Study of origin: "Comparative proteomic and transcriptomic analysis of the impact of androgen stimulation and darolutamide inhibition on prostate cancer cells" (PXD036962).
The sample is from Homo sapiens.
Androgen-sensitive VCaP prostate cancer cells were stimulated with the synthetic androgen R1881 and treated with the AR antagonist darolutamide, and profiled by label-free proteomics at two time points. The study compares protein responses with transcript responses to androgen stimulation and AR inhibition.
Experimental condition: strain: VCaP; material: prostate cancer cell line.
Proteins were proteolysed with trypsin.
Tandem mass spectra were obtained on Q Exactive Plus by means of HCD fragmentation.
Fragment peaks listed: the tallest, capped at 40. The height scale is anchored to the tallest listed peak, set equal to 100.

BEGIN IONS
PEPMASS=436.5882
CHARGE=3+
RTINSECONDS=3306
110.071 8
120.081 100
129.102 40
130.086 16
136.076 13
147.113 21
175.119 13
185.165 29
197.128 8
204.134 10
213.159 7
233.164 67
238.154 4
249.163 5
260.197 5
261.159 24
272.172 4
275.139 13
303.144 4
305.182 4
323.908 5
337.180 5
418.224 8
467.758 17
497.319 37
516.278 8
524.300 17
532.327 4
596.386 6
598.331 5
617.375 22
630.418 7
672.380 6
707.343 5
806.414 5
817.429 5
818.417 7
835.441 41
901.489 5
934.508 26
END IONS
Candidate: LFLVYRPNTGK, probability 99%
PTMs: none | Calculated monoisotopic mass: 1306.7398 Da | Bonds covered: 8 of 10 | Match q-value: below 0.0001 | From protein: Protein strawberry notch homolog 1 (SBNO1, A3KN83)
Assigned peaks: {"imm(F)": 120.081, "y1-H2O": 129.102, "y1-NH3": 130.086, "imm(Y)": 136.076, "y1": 147.113, "internal LV-CO": 185.165, "y2": 204.134, "internal LV": 213.159, "a2": 233.164, "b2": 261.159, "y3": 305.182, "y7++": 418.224, "y8++": 467.758, "y5": 516.278, "y9++": 524.300, "internal LVYR": 532.327, "y6": 672.380, "y7-H2O": 817.429, "y7-NH3": 818.417, "y7": 835.441, "y8": 934.508}